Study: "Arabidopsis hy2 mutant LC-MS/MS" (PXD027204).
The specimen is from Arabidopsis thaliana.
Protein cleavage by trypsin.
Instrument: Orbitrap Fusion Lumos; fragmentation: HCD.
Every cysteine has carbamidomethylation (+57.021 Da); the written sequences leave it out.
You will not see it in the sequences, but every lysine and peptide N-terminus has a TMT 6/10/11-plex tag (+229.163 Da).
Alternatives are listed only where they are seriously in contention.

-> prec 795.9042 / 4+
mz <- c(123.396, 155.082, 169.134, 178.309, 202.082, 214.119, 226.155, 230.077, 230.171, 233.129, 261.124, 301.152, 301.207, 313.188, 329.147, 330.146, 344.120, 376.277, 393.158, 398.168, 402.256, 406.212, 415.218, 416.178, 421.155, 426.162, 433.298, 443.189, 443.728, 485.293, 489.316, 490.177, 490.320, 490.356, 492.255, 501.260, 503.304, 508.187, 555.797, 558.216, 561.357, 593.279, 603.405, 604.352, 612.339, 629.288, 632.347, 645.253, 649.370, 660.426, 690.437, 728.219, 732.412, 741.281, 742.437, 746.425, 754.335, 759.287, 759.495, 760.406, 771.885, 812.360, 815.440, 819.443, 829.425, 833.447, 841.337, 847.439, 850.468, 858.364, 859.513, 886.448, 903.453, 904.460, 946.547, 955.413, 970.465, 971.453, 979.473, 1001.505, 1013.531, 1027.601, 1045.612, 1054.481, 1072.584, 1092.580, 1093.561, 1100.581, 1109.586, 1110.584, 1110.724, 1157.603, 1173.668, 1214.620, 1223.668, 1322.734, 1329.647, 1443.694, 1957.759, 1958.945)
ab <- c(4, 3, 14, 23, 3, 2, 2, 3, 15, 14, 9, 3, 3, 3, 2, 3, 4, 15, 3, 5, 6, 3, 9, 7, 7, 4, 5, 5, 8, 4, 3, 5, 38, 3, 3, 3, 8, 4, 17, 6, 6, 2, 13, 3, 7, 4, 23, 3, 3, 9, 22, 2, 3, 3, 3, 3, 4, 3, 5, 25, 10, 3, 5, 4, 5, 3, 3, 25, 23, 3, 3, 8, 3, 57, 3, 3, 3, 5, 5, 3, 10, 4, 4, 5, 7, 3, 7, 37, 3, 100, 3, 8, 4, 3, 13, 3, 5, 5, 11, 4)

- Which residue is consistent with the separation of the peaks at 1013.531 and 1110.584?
  With a residue mass of 97.053, proline (P) matches the gap of 97.053.

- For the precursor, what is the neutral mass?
  3179.588 Da, obtained as 4 × (m/z − 1.00728).

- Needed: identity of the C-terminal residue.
  Lysine (K).

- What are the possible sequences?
  ATTEQSGPVGGDNVDSNVLPYCSINK, probability 99%

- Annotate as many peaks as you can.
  [(155.082, "internal GP"), (202.082, "internal SN"), (214.119, "internal NV"), (230.077, "internal DN"), (230.171, "intact tag"), (233.129, "internal PY-CO"), (261.124, "internal PY"), (301.152, "internal SNV"), (301.207, "b1+"), (329.147, "internal DNV"), (344.120, "internal GGDN"), (376.277, "y1+"), (402.256, "b2+"), (416.178, "internal NVDS"), (421.155, "internal PYC"), (485.293, "b3-H2O+"), (490.320, "y2+"), (503.304, "b3+"), (508.187, "internal PYCS"), (555.797, "y7++"), (603.405, "y3+"), (604.352, "a4+"), (612.339, "y8++"), (632.347, "b4+"), (690.437, "y4+"), (732.412, "a5+"), (760.406, "b5+"), (819.443, "a6+"), (829.425, "b6-H2O+"), (833.447, "y5-NH3+"), (847.439, "b6+"), (850.468, "y5+"), (886.448, "b7-H2O+"), (904.460, "b7+"), (1001.505, "b8+"), (1013.531, "y6+"), (1072.584, "a9+"), (1092.580, "y7-H2O+"), (1093.561, "y7-NH3+"), (1100.581, "b9+"), (1110.584, "y7+"), (1157.603, "b10+"), (1214.620, "b11+"), (1223.668, "y8+"), (1322.734, "y9+"), (1329.647, "b12+"), (1443.694, "b13+")]

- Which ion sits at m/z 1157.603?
  m/z 1157.603: b10+, the first 10 residues (ATTEQSGPVG), charge 1+.

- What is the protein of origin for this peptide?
  PGR5-like protein 1A, chloroplastic (PGRL1A, Q8H112), residues 61 to 86 (not unique: other genes encoding it, 2).